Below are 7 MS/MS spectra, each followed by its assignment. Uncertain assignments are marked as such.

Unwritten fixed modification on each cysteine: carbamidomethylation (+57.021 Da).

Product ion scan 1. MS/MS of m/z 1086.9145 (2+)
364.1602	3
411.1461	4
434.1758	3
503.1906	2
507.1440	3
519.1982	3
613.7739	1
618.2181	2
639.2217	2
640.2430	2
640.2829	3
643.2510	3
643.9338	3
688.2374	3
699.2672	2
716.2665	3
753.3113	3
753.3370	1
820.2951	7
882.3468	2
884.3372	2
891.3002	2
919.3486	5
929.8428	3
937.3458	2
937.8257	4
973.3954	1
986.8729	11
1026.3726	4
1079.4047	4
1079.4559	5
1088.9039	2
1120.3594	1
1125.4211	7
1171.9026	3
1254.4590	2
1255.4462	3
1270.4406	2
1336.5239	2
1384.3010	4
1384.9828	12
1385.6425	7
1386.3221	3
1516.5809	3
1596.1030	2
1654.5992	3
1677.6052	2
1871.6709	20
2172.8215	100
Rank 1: MAVCGN(+0.98)GEVEEDEICDCGK
Assignment confidence: 85%
Other candidates: nothing close
Calculated monoisotopic mass: 2171.8116 Da; Bond coverage: 7 of 18
Assignments:
  364.16 y3
  519.20 b5
  639.22 y5
  820.30 b8
  919.35 b9
  1125.42 y9
  1254.46 y10
  1336.52 y11-NH3
  1516.58 b14-H2O
  1654.60 y14
  1677.61 b15-NH3
  1871.67 y16
  2172.82 parent

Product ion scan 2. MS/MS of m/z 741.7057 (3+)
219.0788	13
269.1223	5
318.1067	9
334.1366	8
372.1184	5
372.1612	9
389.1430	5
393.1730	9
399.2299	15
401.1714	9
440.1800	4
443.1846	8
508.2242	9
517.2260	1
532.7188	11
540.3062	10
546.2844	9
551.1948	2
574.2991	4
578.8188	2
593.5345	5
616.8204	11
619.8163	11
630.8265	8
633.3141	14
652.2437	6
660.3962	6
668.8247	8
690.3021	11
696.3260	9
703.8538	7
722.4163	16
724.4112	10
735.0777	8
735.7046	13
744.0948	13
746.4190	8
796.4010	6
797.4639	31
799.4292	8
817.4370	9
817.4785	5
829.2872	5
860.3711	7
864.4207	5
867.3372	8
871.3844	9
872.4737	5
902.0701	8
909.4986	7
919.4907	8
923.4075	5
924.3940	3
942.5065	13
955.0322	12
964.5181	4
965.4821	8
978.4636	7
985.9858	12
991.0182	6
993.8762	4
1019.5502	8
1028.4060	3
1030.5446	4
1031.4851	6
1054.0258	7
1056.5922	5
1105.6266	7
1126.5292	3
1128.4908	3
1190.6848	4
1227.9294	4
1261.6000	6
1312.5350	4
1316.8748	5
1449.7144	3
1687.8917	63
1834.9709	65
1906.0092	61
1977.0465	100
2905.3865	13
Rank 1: DMAAFN(+0.98)ERPIIFALSNPTSK
Assignment confidence: 95%
Other candidates: nothing close
Calculated monoisotopic mass: 2222.1042 Da; Bond coverage: 11 of 19
Assignments:
  219.08 a2
  318.11 b3
  389.14 b4
  508.22 b9-H2O²⁺
  517.23 b9²⁺
  546.28 y5
  633.31 y6
  703.85 b12²⁺
  722.42 y13²⁺
  735.70 parent-H2O³⁺
  746.42 y7
  799.43 y8-H2O
  817.44 y8
  964.52 y9
  1190.68 y11
  1687.89 y15
  1834.97 y16
  1906.01 y17
  1977.05 y18

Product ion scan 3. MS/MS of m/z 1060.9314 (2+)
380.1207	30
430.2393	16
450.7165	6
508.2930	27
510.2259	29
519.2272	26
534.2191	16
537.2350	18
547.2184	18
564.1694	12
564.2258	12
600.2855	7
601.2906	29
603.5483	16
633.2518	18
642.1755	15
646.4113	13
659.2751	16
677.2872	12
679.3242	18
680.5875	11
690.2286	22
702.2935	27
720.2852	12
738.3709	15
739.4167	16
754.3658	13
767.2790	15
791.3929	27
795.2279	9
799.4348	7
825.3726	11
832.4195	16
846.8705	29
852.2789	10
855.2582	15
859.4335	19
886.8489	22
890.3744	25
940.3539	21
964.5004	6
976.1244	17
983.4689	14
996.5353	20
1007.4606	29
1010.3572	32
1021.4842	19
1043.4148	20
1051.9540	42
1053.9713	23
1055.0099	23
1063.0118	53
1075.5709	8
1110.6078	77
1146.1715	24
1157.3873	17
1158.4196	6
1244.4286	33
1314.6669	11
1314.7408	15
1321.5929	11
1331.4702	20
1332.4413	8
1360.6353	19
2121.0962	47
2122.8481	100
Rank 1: SPTYDLISSGCCQDETCK
Assignment confidence: 90%
Other candidates: nothing close
Calculated monoisotopic mass: 2119.8497 Da; Bond coverage: 7 of 17
Assignments:
  519.23 y4-H2O
  537.24 y4
  564.23 b5
  859.43 b8-H2O
  940.35 y7
  1021.48 b10
  1157.39 y9
  1244.43 y10
  1331.47 y11

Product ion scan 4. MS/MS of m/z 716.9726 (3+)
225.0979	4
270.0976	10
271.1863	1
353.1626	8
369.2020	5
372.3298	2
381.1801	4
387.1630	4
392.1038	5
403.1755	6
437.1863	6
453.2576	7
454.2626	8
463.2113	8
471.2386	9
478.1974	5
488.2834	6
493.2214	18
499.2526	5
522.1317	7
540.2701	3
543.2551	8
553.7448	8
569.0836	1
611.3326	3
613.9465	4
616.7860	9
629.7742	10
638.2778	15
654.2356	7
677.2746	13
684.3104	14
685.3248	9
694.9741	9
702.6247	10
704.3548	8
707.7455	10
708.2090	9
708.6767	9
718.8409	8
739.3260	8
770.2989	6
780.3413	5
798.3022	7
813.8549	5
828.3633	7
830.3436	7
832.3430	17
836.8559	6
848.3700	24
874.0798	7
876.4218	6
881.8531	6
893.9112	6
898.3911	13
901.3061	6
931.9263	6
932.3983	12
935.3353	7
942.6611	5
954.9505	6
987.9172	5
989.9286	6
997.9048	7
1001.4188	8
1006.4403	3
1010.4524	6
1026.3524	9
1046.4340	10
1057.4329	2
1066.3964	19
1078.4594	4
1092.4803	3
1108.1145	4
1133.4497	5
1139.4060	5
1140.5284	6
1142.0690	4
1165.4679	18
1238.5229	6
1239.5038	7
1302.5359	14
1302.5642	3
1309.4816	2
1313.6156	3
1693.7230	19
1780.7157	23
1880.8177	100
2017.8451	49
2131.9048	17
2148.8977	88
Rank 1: unassigned

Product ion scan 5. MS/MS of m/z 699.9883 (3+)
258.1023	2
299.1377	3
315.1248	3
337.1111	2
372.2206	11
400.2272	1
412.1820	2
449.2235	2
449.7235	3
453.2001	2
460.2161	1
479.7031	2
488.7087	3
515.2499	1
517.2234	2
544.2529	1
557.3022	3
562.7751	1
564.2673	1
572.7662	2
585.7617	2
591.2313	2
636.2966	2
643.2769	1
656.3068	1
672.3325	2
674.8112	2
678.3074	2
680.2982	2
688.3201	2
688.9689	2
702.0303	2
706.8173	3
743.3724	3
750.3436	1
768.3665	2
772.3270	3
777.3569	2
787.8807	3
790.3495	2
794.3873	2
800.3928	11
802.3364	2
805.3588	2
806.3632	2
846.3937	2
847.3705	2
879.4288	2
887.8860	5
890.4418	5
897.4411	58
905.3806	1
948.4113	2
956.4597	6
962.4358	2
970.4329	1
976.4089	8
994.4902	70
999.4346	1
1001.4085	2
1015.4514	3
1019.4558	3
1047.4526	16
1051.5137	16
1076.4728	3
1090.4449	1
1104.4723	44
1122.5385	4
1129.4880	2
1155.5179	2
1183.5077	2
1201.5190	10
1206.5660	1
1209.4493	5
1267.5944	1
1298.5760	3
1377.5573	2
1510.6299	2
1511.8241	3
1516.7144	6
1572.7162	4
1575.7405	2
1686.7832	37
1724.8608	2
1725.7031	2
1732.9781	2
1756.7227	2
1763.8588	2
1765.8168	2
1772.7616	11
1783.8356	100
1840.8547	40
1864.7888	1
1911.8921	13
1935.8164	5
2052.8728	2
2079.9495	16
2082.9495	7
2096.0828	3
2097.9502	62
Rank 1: no confident match

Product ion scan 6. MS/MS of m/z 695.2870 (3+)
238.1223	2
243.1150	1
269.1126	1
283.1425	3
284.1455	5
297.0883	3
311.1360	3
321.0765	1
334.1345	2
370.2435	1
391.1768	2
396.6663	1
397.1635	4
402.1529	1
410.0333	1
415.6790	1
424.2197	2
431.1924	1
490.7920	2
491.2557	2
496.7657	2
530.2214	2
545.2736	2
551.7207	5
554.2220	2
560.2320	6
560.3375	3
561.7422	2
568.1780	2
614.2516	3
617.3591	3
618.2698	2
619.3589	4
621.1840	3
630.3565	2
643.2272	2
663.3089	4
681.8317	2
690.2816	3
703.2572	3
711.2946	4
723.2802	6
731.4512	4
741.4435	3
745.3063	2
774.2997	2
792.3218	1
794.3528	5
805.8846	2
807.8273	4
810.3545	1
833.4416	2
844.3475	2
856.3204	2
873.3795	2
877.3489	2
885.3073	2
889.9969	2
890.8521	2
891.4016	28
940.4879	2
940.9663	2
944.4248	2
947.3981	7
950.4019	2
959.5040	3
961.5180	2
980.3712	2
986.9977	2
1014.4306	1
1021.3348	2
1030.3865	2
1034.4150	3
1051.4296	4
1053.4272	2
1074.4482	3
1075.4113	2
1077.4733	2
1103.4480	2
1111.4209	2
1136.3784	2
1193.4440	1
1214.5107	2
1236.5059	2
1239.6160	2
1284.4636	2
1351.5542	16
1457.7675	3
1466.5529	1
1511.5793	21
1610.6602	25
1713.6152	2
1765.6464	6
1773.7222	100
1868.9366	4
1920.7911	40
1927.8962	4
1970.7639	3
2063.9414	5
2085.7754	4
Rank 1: YFYVCHYCPMGN(+0.98)NVMK
Assignment confidence: 80%
Other candidates: YFYVCHYCPMGNN(+0.98)VMK (15%)
The doubt is over which residue is modified.
Assignments (best match):
  283.14 a2
  311.14 b2
  397.16 internal VCH
  491.26 y4
  621.18 internal CHYC
  663.31 y6
  794.35 y7
  891.40 y8
  1034.42 y9-NH3
  1051.43 y9
  1193.44 b8
  1214.51 y10
  1351.55 y11
  1511.58 y12
  1610.66 y13
  1773.72 y14
  1920.79 y15

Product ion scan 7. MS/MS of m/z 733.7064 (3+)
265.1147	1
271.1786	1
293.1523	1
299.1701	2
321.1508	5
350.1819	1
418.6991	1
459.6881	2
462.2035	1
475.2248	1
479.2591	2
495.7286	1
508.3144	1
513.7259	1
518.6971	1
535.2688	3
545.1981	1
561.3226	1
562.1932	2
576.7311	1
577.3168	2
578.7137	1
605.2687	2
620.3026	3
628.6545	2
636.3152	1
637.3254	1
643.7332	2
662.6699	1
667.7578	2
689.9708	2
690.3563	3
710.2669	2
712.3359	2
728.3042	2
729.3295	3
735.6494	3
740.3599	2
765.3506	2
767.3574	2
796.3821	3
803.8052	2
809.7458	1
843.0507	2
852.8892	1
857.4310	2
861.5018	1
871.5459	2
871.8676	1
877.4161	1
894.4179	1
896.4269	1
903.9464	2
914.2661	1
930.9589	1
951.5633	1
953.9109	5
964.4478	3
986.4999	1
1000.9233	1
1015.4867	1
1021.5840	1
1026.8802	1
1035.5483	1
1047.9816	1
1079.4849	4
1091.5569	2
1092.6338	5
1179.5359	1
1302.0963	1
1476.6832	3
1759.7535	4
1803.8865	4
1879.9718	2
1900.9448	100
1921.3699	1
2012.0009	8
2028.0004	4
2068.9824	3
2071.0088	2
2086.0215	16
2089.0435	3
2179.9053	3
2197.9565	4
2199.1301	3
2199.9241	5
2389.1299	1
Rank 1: no confident match

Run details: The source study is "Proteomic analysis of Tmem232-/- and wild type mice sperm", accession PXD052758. The sample was sourced from Mus musculus. Proteins were digested with trypsin. Tandem mass spectra were obtained on timsTOF Pro. Peaks come from MaxQuant's processed lists, in which most multiply charged fragments are given as 1+.